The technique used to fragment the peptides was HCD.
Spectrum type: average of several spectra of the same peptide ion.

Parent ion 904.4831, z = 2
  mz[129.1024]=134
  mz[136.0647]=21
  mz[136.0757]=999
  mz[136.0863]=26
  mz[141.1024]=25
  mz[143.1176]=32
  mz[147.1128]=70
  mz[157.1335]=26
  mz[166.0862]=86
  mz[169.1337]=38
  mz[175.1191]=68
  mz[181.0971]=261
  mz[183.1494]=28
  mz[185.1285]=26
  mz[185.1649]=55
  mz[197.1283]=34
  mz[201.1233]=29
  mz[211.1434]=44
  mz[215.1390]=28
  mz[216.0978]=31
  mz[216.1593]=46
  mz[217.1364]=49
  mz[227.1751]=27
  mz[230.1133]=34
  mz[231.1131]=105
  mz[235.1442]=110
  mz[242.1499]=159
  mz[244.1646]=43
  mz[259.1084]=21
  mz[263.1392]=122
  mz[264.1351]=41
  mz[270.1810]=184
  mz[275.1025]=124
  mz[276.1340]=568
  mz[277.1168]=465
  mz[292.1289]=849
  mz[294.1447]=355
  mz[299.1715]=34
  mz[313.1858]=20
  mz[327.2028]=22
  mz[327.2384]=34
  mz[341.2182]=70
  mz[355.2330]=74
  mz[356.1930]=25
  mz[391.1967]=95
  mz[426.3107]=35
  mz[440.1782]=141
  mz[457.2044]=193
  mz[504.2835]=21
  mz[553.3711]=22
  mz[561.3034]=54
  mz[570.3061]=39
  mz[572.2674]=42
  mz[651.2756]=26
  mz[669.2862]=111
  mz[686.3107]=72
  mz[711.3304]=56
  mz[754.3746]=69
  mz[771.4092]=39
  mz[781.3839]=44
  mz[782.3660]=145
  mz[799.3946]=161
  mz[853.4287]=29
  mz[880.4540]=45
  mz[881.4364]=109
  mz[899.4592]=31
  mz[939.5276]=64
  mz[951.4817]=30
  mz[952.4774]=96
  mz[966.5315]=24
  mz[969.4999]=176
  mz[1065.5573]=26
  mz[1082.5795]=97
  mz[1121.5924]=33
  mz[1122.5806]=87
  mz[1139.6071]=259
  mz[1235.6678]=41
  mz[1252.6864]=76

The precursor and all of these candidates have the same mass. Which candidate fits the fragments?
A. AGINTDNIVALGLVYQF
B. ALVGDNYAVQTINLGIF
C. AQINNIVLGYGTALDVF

Selected: A, AGINTDNIVALGLVYQF. Ion types: b and y; matched: 12 for A, 4 for B and 2 for C.

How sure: secure
Ions assigned:
136.0757 → Imm-Y
157.1335 → internal-AL-CO
166.0862 → y1
185.1285 → internal-AL
216.0978 → internal-NT
235.1442 → internal-VY-CO
242.1499 → b3
263.1392 → internal-VY
264.1351 → internal-YQ-CO
270.1810 → internal-GLV
276.1340 → y2-H2O
277.1168 → y2-NH3
292.1289 → internal-YQ
294.1447 → y2
327.2028 → internal-NIV
341.2182 → internal-VALG
355.2330 → internal-ALGL
356.1930 → b4
391.1967 → internal-VYQ
440.1782 → y3-NH3
457.2044 → y3
504.2835 → internal-LVYQ
572.2674 → b6
669.2862 → b7-NH3
686.3107 → b7
771.4092 → a8
781.3839 → b8-H2O
782.3660 → b8-NH3
799.3946 → b8
880.4540 → b9-H2O
881.4364 → b9-NH3
951.4817 → b10-H2O
952.4774 → b10-NH3
969.4999 → b10
1065.5573 → b11-NH3
1082.5795 → b11
1121.5924 → b12-H2O
1122.5806 → b12-NH3
1139.6071 → b12
1235.6678 → b13-NH3
1252.6864 → b13